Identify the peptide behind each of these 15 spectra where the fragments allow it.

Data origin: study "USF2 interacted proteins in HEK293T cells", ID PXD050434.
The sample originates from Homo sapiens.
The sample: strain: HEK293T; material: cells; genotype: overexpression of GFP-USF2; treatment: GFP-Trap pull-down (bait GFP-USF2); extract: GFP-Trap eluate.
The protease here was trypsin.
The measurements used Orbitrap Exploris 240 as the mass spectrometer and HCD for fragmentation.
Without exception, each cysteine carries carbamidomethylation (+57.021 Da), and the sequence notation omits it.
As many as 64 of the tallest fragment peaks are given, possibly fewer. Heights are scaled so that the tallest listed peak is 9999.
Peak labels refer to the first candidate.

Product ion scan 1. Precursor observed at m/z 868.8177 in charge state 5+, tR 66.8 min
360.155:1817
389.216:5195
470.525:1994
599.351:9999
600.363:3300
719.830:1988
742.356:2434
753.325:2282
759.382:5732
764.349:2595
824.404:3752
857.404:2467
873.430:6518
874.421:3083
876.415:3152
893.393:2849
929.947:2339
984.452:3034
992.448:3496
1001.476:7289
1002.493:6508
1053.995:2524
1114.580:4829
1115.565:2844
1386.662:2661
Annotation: {"y3 +DVR": 389.216, "y5 +PI": 599.351, "y6 +C": 759.382, "y7 +N": 873.430, "y8 +Q": 1001.476, "y9 +I": 1114.580, "b16++": 929.947, "y6-NH3": 742.356, "y8-NH3": 984.452, "int. PDF": 360.155}
Suggested sequence: FLGPEIFFHPEFANPDFM(ox)ESISDVVDEVIQNCPIDVR at M+1, 55%

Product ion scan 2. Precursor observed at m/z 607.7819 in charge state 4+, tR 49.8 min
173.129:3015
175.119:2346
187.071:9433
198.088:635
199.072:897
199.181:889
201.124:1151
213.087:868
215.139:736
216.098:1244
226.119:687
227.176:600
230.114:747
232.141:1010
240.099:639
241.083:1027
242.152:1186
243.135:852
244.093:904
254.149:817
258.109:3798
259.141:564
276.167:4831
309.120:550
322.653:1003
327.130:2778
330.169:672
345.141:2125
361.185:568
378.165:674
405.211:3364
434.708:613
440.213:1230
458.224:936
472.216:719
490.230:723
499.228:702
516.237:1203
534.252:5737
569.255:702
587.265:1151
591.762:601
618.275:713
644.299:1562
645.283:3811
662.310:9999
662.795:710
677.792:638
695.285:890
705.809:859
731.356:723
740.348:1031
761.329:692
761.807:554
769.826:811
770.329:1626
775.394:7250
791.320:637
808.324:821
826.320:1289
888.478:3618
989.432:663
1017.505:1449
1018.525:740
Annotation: {"y1 +R": 175.119, "y2 +T": 276.167, "y3 +E": 405.211, "y4 +E": 534.252, "y5 +Q": 662.310, "y6 +L": 775.394, "y7 +L": 888.478, "b8": 826.320, "y2-NH3": 259.141, "y4-H2O": 516.237, "y5-H2O": 644.299, "y5-NH3": 645.283, "y5-H2O++": 322.653, "int. SL-CO": 173.129, "int. SQ-H2O": 198.088, "int. LL-CO": 199.181, "int. SL": 201.124, "int. EL-CO": 215.139, "int. SQ": 216.098, "int. LL": 227.176, "int. TQ": 230.114, "int. QE-H2O": 240.099, "int. QL": 242.152, "int. EL": 243.135, "int. QD": 244.093, "int. QE": 258.109, "int. QDT-H2O": 327.130, "int. QDT": 345.141, "int. LQDT": 458.224}
Suggested sequence: DVASLSSQLQDTQELLQEETR, carrying a calcium ion in place of two protons (+37.947 Da) at an undetermined site, 40%

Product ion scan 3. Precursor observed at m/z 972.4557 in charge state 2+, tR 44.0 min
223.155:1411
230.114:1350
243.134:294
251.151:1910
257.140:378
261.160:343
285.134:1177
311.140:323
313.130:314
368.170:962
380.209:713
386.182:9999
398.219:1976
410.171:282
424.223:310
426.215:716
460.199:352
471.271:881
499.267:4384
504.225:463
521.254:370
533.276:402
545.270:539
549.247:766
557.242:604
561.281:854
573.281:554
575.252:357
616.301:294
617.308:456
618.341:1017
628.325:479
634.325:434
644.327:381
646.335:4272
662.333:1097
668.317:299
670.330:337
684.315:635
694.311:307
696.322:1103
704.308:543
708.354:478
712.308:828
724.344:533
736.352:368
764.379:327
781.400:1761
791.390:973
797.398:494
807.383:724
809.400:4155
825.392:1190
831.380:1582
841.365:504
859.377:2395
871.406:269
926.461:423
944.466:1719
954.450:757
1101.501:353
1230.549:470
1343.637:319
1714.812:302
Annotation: no ion series assigned
Suggested sequence: none found

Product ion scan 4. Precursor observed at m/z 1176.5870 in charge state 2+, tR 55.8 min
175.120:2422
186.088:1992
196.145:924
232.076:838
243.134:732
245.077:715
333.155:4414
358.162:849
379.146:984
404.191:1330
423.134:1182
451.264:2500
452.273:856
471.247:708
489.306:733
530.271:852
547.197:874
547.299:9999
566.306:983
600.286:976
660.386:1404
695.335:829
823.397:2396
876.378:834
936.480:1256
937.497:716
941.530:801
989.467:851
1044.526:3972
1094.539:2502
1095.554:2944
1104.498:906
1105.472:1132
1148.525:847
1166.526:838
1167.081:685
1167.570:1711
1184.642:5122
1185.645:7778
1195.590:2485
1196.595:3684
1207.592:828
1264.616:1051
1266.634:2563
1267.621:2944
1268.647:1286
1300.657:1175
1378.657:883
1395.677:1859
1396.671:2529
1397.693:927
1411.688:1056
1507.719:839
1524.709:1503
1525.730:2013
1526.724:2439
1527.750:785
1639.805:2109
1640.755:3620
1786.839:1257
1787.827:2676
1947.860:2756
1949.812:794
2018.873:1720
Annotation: {"y5": 489.306, "y10": 1044.526, "y11 +Y": 1207.592, "y12 +G": 1264.616, "y13 +F": 1411.688, "y14 +D": 1526.724, "y15 +L": 1639.805, "b2 +EL": 243.134, "b4 +LD": 471.247, "b5 +E": 600.286, "b17-NH3": 1947.860, "p-H2O++": 1167.570}
Suggested sequence: ELLDEILDFGYPQNSETGALK, 98%
PTMs: none; Calculated mass: 2351.1533 Da; Organism: Homo sapiens; Residues whose order the peaks leave open: E1-L2, L3-D4, P12-E16, T17-K21

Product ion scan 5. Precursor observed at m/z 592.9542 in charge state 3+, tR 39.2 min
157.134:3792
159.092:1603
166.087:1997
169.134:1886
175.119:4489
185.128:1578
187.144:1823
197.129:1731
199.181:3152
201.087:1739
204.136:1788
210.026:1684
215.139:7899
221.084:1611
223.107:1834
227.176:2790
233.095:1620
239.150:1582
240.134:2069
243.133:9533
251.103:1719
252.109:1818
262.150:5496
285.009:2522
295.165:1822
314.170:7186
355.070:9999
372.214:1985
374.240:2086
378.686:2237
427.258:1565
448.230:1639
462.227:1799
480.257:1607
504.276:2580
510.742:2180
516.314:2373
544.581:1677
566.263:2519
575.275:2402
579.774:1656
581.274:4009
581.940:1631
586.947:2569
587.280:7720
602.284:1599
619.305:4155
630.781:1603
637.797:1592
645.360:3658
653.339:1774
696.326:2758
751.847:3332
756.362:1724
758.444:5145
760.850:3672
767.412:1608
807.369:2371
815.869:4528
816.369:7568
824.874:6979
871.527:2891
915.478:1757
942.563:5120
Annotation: {"y1 +R": 175.119, "y2 +S": 262.150, "y4 +LE": 504.276, "y5 +D": 619.305, "y6 +H": 756.362, "y6++": 378.686, "y11++": 696.326, "y12++ +E": 760.850, "y13++ +Q": 824.874, "b9++": 579.774, "y5-NH3": 602.284, "y9-H2O++": 566.263, "y10-H2O++": 630.781, "y12-H2O++": 751.847, "y13-H2O++": 815.869, "y13-NH3++": 816.369, "b2-H2O": 239.150, "b2-NH3": 240.134, "p-H2O+++": 586.947, "p-NH3+++": 587.280}
Suggested sequence: KQELEEILHDLESR with a calcium ion in place of two protons (+37.947 Da); the site is not settled, 90%
Organism: Homo sapiens

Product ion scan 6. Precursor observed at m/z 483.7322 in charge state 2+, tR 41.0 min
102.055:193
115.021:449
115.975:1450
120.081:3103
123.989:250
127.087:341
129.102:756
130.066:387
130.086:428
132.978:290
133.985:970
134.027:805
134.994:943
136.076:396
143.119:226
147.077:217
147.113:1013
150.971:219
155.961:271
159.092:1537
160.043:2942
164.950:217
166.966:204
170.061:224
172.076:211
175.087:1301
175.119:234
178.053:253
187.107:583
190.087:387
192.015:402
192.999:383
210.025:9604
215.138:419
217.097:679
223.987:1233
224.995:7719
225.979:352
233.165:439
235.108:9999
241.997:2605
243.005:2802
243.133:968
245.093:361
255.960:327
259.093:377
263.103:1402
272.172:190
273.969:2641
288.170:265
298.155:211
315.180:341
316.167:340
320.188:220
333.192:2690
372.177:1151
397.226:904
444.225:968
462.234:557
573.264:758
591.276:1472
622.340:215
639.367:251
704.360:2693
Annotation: {"y1 +K": 147.113, "y2 +W": 333.192, "y3 +E": 462.234, "y4 +E": 591.276, "y5 +L": 704.360, "b2 +DF": 263.103, "y1-H2O": 129.102, "y1-NH3": 130.086, "y2-H2O": 315.180, "y2-NH3": 316.167, "y3-H2O": 444.225, "y4-H2O": 573.264, "b2-H2O": 245.093, "a2": 235.108, "int. LEE": 372.177, "imm E": 102.055, "imm F": 120.081, "imm W": 159.092}
Suggested sequence: DFLEEWK, 99%
PTMs: none; Calculated mass: 965.4494 Da; Organism: Homo sapiens; Residues whose order the peaks leave open: D1-F2

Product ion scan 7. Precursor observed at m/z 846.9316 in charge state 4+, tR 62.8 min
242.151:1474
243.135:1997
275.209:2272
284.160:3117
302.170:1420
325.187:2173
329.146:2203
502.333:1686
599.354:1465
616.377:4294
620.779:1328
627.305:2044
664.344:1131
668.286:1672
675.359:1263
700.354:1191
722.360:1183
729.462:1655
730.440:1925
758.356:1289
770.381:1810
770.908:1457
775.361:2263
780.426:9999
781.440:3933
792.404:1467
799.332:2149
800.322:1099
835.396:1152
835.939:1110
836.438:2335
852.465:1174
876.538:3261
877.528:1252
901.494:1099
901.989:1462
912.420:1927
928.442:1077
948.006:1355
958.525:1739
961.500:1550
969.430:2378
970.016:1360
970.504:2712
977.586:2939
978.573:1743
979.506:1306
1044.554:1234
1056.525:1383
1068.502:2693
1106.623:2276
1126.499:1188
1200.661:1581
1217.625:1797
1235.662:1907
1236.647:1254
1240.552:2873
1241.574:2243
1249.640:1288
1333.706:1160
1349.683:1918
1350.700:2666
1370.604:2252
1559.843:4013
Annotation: {"y2 +KK": 275.209, "y4 +NL": 502.333, "y5 +N": 616.377, "y6 +I": 729.462, "y7 +F": 876.538, "y8 +T": 977.586, "y9 +E": 1106.623, "y10 +E": 1235.662, "y11 +N": 1349.683, "y11++": 675.359, "y13 +PL": 1559.843, "y13++": 780.426, "y15++ +LE": 901.494, "b3 +TSL": 302.170, "b6 +LD(al)N": 668.286, "b7 +M": 799.332, "b8 +I": 912.420, "b9 +G": 969.430, "b10 +V": 1068.502, "b12 +GD": 1240.552, "y5-NH3": 599.354, "y14-H2O++": 835.939, "y14-NH3++": 836.438, "y24-NH3++": 1350.700, "b3-H2O": 284.160, "int. LE": 243.135, "int. PLN": 325.187, "int. GVGD": 329.146, "y15++ isotope": 901.989}
Suggested sequence: TSLLDNMIGVGDMVLLEPLNEETFINNLKK + an aluminium ion in place of three protons (+23.958 Da) (site open), 90%
Organism: Homo sapiens

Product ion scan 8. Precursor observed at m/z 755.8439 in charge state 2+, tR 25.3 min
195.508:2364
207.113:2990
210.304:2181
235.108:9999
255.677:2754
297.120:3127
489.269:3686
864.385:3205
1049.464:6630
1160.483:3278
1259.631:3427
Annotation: {"y4": 489.269, "y7 +MDE": 864.385, "y9 +GQ": 1049.464, "b2 +YA": 235.108, "y10-NH3": 1160.483, "a2": 207.113}
Suggested sequence: YAVQGQMDEDVQK, 90%
PTMs: none; Calculated mass: 1509.6770 Da; Organism: Homo sapiens; Residues whose order the peaks leave open: Y1-A2, V3-Q4, G5-Q6, M7-E9, D10-K13

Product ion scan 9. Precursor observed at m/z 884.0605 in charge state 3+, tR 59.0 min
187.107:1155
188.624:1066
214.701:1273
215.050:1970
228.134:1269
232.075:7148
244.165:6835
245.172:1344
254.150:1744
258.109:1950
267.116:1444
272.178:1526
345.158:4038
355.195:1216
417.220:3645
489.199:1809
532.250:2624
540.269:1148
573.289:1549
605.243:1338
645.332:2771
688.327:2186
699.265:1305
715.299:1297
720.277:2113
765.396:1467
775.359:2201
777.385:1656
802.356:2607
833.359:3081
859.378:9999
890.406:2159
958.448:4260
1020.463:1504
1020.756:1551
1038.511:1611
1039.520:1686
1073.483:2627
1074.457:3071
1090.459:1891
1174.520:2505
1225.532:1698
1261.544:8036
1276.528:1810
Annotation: {"y2 +PK": 244.165, "y3++ +E": 187.107, "y5 +AE": 573.289, "y6 +D": 688.327, "y7 +N": 802.356, "y8 +G": 859.378, "y9 +V": 958.448, "y10 +D": 1073.483, "y11 +T": 1174.520, "y12 +S": 1261.544, "b2 +AC": 232.075, "b3 +L": 345.158, "b5 +ME": 605.243, "b6 +D": 720.277, "b7 +I": 833.359, "b9 +EQ": 1090.459, "b10 +W": 1276.528, "y3-H2O": 355.195, "int. EQ": 258.109, "int. LMED": 489.199}
Suggested sequence: ACLMEDIEQWLSTDVGNDAEEPK, 99%
PTMs: only the fixed ones; Calculated mass: 2649.1574 Da; Organism: Homo sapiens; Residues whose order the peaks leave open: A1-C2, M4-E5, E8-Q9, A19-E20, P22-K23

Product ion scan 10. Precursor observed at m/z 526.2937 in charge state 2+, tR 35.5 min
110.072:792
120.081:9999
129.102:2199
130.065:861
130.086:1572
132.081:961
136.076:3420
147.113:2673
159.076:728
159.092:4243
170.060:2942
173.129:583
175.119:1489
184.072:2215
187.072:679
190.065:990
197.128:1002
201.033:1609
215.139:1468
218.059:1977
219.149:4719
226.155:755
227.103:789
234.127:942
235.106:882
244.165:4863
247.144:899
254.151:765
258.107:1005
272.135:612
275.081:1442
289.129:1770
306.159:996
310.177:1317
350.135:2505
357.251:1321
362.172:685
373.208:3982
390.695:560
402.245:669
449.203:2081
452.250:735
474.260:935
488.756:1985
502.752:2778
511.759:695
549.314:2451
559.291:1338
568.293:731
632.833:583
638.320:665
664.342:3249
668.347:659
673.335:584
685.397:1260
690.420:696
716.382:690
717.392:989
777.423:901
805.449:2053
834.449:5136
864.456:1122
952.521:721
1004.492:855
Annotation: {"y1 +K": 147.113, "y2 +P": 244.165, "y3 +L": 357.251, "y6 +AYV": 690.420, "y7 +D": 805.449, "y8 +F": 952.521, "b2 +VF": 247.144, "b3 +D": 362.172, "y1-H2O": 129.102, "y1-NH3": 130.086, "y2-H2O": 226.155, "a2": 219.149, "int. DAY": 350.135, "int. DAYV": 449.203, "imm F": 120.081, "imm Y": 136.076}
Suggested sequence: VFDAYVLPK, 99%
PTMs: none; Calculated mass: 1050.5750 Da; Residues whose order the peaks leave open: A4-V6

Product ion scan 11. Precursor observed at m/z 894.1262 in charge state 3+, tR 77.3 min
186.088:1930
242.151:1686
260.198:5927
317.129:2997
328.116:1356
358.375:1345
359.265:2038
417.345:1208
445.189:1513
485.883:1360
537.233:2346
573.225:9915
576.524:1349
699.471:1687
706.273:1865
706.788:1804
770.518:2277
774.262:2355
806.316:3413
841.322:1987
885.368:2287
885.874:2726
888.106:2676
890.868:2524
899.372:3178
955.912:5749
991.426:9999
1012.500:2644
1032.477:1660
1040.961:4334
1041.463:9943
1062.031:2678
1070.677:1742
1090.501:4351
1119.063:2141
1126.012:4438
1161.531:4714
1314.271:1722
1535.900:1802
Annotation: {"y2 +LK": 260.198, "y3 +V": 359.265, "y7": 699.471, "y8 +A": 770.518, "y15": 1535.900, "y19++": 1012.500, "y20++ +V": 1062.031, "b2 +NA": 186.088, "b3 +M": 317.129, "b4 +Q": 445.189, "b12++": 706.273, "b14++ +AE": 806.316, "b16++ +SV": 899.372, "b17++ +L": 955.912, "b18++ +A": 991.426, "b19++ +V": 1040.961, "b20++ +V": 1090.501, "b21++ +A": 1126.012, "b22++ +A": 1161.531, "b15-NH3++": 841.322, "b16-NH3++": 890.868, "b19-NH3++": 1032.477, "p-H2O+++": 888.106, "b19++ isotope": 1041.463}
Suggested sequence: NAMQIVGFM(ox)DHEAESVLAVVAAVLK with a sodium ion in place of a proton (+21.982 Da); the site is not settled, 90%
Organism: Homo sapiens

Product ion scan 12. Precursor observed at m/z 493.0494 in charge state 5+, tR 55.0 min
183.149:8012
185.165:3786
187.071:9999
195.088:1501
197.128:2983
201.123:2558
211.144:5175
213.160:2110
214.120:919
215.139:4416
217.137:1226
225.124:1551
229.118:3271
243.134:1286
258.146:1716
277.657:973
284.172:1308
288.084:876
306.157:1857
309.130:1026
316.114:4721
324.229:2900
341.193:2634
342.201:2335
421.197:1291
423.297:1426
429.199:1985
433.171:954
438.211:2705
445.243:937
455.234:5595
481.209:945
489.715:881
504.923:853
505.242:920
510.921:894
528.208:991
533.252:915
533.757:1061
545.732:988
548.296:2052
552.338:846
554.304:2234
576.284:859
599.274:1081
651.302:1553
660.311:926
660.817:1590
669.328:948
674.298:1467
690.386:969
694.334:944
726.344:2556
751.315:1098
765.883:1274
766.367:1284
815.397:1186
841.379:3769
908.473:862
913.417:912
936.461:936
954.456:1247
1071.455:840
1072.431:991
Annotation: {"y2 +HK": 284.172, "y3 +G": 341.193, "y4 +N": 455.234, "y5 +V": 554.304, "y5++": 277.657, "y6 +D": 669.328, "y7 +G": 726.344, "y8 +D": 841.379, "y8++": 421.197, "y9 +L": 954.456, "y12++ +LVE(al)": 660.311, "b2 +GE": 187.071, "b3 +E": 316.114, "b4 +L": 429.199, "y4-NH3": 438.211, "y9-H2O": 936.461, "y12-H2O++": 651.302, "b8-H2O": 815.397, "int. TGV": 258.146, "int. DGD": 288.084, "int. NGH": 309.130, "int. PIL": 324.229, "int. VPIL": 423.297}
Suggested sequence: GEELFTGVVPILVELDGDVNGHK with an aluminium ion in place of three protons (+23.958 Da); the site is not settled, 90%
Organism: Aequorea victoria

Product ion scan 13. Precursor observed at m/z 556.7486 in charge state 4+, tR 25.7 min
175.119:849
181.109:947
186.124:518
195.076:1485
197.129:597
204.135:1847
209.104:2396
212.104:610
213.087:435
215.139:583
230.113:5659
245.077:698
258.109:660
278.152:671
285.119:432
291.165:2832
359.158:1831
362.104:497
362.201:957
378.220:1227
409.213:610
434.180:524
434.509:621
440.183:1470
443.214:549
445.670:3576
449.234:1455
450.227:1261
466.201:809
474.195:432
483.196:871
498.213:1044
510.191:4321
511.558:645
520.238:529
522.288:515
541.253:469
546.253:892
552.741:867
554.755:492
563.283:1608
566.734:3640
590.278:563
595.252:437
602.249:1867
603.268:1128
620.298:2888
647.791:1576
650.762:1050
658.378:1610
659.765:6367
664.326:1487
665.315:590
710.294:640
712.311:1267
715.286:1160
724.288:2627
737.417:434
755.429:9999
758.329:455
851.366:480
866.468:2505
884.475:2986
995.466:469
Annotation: {"y2 +GK": 204.135, "y3 +S": 291.165, "y4 +A": 362.201, "y5 +S": 449.234, "y6 +N": 563.283, "y7 +T": 664.326, "b2 +HA": 209.104, "b4 +EQ": 466.201, "b5 +E": 595.252, "b7++ +RD(al)": 445.670, "b8++ +E": 510.191, "b9++ +L": 566.734, "b10++ +A": 602.249, "b11++ +D": 659.765, "b11+++": 440.183, "b12++ +E": 724.288, "b12+++": 483.196, "y2-H2O": 186.124, "y6-NH3": 546.253, "b11-H2O++": 650.762, "b12-H2O++": 715.286, "a2": 181.109, "int. IT-H2O": 197.129, "int. IT": 215.139, "int. EQ-CO": 230.113, "int. DE": 245.077, "int. EQ": 258.109}
Suggested sequence: HAEQERDELADEITNSASGK + an aluminium ion in place of three protons (+23.958 Da) (site open), 90%
Organism: Homo sapiens

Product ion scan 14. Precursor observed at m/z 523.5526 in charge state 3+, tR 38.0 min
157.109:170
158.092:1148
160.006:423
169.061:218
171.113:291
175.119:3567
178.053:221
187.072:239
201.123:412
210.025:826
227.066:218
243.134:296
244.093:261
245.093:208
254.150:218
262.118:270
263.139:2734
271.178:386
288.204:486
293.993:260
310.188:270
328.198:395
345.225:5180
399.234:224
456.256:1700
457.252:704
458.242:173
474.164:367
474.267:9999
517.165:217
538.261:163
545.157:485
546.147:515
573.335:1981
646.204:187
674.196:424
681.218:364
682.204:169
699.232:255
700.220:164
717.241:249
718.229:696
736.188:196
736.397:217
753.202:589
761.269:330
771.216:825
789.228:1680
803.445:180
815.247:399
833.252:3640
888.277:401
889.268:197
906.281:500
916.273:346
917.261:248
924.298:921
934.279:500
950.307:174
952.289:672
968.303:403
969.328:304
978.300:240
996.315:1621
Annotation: {"y1 +R": 175.119, "y2 +L": 288.204, "y3 +G": 345.225, "y4 +E": 474.267, "y5 +V": 573.335, "y6 +Y": 736.397, "b2 +DQ": 244.093, "b6": 718.229, "b7 +D": 833.252, "b8 +Y": 996.315, "y1-H2O": 157.109, "y1-NH3": 158.092, "y2-NH3": 271.178, "y3-NH3": 328.198, "y4-H2O": 456.256, "b2-NH3": 227.066, "b6-H2O": 700.220, "b7-H2O": 815.247, "b8-H2O": 978.300, "int. EG-H2O": 169.061, "int. GL": 171.113, "int. EG": 187.072, "int. YV": 263.139}
Suggested sequence: DQGTYEDYVEGLR with an aluminium ion in place of three protons (+23.958 Da) (unlocalised), 90%
Organism: Homo sapiens

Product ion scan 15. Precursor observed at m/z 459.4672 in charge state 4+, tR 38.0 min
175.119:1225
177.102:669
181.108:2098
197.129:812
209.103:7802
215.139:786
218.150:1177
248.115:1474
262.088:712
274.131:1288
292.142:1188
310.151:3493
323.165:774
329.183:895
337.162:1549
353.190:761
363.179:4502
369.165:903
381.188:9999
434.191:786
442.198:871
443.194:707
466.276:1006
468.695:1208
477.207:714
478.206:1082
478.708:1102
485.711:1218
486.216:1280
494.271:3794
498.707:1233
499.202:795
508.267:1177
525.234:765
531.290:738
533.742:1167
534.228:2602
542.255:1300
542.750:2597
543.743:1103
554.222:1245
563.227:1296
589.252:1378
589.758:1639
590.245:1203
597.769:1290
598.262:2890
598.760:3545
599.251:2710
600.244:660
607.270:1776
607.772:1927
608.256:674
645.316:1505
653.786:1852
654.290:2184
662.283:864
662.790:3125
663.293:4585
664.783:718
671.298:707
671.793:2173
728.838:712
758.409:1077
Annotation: {"y2 +AK": 218.150, "y7++": 442.198, "y8++ +S": 485.711, "y9++ +L": 542.255, "y11++ +EE": 671.298, "b2 +HA": 209.103, "b3 +T": 310.151, "b4 +A": 381.188, "b5 +L": 494.271, "y3-NH3": 329.183, "y9-NH3++": 533.742, "y10-H2O++": 597.769, "y10-NH3++": 598.262, "y11-H2O++": 662.283, "y11-NH3++": 662.790, "b3-H2O": 292.142, "b4-H2O": 363.179, "a2": 181.108, "a5": 466.276, "y8++ isotope": 486.216, "y10-NH3++ isotope": 598.760, "y11-NH3++ isotope": 663.293}
Suggested sequence: HATALEELSEQLEQAK with a calcium ion in place of two protons (+37.947 Da); the site is not settled, 90%
Organism: Homo sapiens